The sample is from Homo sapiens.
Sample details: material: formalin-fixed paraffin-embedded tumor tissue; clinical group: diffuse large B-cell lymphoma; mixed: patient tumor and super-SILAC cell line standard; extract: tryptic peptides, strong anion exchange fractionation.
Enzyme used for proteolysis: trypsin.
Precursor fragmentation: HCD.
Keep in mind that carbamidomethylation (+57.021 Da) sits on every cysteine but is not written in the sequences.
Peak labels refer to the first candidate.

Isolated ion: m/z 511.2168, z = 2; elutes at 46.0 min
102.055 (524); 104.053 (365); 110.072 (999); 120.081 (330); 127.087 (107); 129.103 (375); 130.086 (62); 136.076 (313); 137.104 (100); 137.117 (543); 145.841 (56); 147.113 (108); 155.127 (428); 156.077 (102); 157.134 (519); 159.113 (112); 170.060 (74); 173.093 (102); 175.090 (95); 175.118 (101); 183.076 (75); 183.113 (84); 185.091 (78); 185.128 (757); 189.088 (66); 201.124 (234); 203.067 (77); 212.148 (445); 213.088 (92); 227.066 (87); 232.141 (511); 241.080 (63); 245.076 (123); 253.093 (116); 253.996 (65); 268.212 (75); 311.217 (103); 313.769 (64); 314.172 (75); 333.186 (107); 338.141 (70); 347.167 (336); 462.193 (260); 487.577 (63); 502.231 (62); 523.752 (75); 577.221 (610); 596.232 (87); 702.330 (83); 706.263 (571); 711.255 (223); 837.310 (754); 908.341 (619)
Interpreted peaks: y1 +R = 175.118 | y2 +G = 232.141 | y3 +D = 347.167 | y4 +D = 462.193 | y5 +N[+0.9840] = 577.221 | y6 +E = 706.263 | y7 +M = 837.310 | y8 +A = 908.341 | b2 +IA = 185.128 | a2 = 157.134 | int(EN[+0.9840]-H2O) = 227.066 | int(EN[+0.9840]) = 245.076 | Imm-E = 102.055 | Imm-M = 104.053
Putative peptide: IAMEN[+0.9840]DDGR
Confidence in the match: 99%
Runners-up: none
Mods: deamidation on N5 | Calculated mass: 1020.4182 Da | Share of listed intensity explained: 49% | Source protein: Ataxin-2-like protein (ATXN2L, Q8WWM7) | Protein's organism: Homo sapiens | Observed mass: 1020.419 Da